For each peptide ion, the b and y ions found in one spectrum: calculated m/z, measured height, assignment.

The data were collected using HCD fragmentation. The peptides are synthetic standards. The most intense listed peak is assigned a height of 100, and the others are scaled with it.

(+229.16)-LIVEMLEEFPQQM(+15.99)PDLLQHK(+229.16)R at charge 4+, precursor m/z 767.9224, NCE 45
175.119 [10] (y1)
335.222 [1] (y3²⁺)
343.254 [33] (b1)
399.251 [2] (y4²⁺)
455.793 [2] (y5²⁺)
456.338 [38] (b2)
512.335 [21] (y6²⁺)
532.377 [3] (y2)
555.407 [31] (b3)
569.848 [2] (y7²⁺)
618.375 [18] (y8²⁺)
669.436 [5] (y3)
684.449 [100] (b4)
691.892 [1] (y9²⁺)
797.494 [5] (y4)
815.490 [58] (b5)
819.951 [1] (y11²⁺)
910.578 [5] (y5)
928.574 [15] (b6)
1023.662 [9] (y6)
1057.616 [12] (b7)
1138.689 [1] (y7)
1186.659 [5] (b8)
1235.742 [12] (y8)
1430.780 [1] (b10)

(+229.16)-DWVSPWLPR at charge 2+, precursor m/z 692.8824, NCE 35
175.119 [21] (y1)
272.172 [47] (y2)
345.197 [100] (b1)
385.256 [10] (y3)
531.276 [37] (b2)
571.335 [2] (y4)
630.345 [42] (b3)
668.388 [27] (y5)
717.377 [62] (b4)
755.420 [31] (y6)
814.430 [3] (b5)
854.488 [17] (y7)
1000.509 [29] (b6)
1040.568 [38] (y8)
1113.593 [17] (b7)
1210.646 [3] (b8)

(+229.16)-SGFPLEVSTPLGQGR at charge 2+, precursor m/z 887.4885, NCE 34
175.119 [11] (y1)
317.202 [14] (b1)
374.224 [25] (b2)
417.220 [9] (y4)
521.292 [92] (b3)
618.345 [6] (b4)
627.357 [29] (y6)
731.429 [12] (b5)
815.437 [18] (y8)
860.472 [40] (b6)
914.505 [33] (y9)
959.540 [19] (b7)
1043.548 [16] (y10)
1046.572 [12] (b8)
1147.620 [17] (b9)
1156.632 [7] (y11)
1253.685 [100] (y12)
1457.775 [13] (y14)

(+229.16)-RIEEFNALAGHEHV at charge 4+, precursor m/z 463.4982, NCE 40
118.086 [2] (y1)
193.639 [1] (b1²⁺)
255.145 [20] (y2)
261.127 [2] (y4²⁺)
289.638 [3] (y5²⁺)
314.703 [6] (b3²⁺)
379.224 [27] (b4²⁺)
384.188 [4] (y3)
386.271 [1] (b1)
452.758 [24] (b5²⁺)
509.780 [100] (b6²⁺)
521.247 [3] (y4)
545.298 [21] (b7²⁺)
578.268 [5] (y5)
601.840 [2] (b8²⁺)
637.359 [2] (b9²⁺)
649.305 [8] (y6)
665.869 [1] (b10²⁺)
757.441 [3] (b4)
904.509 [4] (b5)
1018.552 [8] (b6)
1089.589 [2] (b7)

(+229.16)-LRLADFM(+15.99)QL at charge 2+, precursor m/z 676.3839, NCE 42
132.102 [4] (y1)
260.160 [2] (y2)
342.242 [2] (b4²⁺)
343.254 [3] (b1)
399.755 [100] (b5²⁺)
473.290 [15] (b6²⁺)
499.355 [4] (b2)
546.807 [4] (b7²⁺)
683.477 [2] (b4)
798.503 [27] (b5)
945.572 [8] (b6)

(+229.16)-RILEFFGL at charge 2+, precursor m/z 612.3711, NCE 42
132.102 [22] (y1)
189.123 [27] (y2)
336.192 [4] (y3)
371.245 [100] (b4²⁺)
386.271 [15] (b1)
444.779 [33] (b5²⁺)
499.355 [4] (b2)
518.313 [12] (b6²⁺)
546.824 [10] (b7²⁺)
741.482 [47] (b4)
888.550 [16] (b5)
1035.619 [2] (b6)
1092.640 [2] (b7)

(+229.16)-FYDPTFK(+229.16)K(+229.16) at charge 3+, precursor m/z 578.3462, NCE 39
367.270 [2] (y2²⁺)
376.276 [10] (y1)
377.239 [12] (b1)
440.805 [4] (y3²⁺)
491.328 [3] (y4²⁺)
539.855 [100] (y5²⁺)
597.368 [3] (y6²⁺)
655.329 [48] (b3)
678.900 [4] (y7²⁺)
733.534 [1] (y2)
1078.703 [2] (y5)

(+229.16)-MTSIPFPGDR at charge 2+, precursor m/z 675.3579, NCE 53
175.119 [100] (y1)
290.146 [5] (y2)
347.167 [3] (y3)
361.211 [56] (b1)
444.220 [24] (y4)
462.258 [51] (b2)
549.290 [78] (b3)
591.289 [3] (y5)
662.374 [12] (b4)
688.341 [8] (y6)
888.457 [1] (y8)

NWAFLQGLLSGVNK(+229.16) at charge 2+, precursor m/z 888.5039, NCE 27
301.130 [67] (b2)
372.167 [100] (b3)
376.276 [100] (y1)
490.319 [33] (y2)
519.235 [33] (b4)
646.409 [67] (y4)
733.441 [100] (y5)
846.525 [67] (y6)
1016.630 [100] (y8)
1144.689 [33] (y9)

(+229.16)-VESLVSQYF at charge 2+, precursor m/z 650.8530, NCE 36
166.086 [12] (y1)
329.150 [13] (y2)
329.239 [6] (b1)
458.281 [9] (b2)
545.313 [30] (b3)
658.397 [100] (b4)
757.466 [50] (b5)
844.498 [22] (b6)
972.556 [19] (b7)

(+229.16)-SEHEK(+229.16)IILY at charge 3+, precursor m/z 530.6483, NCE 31
182.081 [17] (y1)
292.156 [28] (b3²⁺)
295.165 [19] (y2)
356.677 [39] (b4²⁺)
446.245 [22] (b2)
535.306 [100] (b5²⁺)
583.304 [14] (b3)
591.848 [94] (b6²⁺)
648.390 [81] (b7²⁺)
704.932 [11] (b8²⁺)
712.346 [6] (b4)
878.591 [6] (y5)
1007.634 [3] (y6)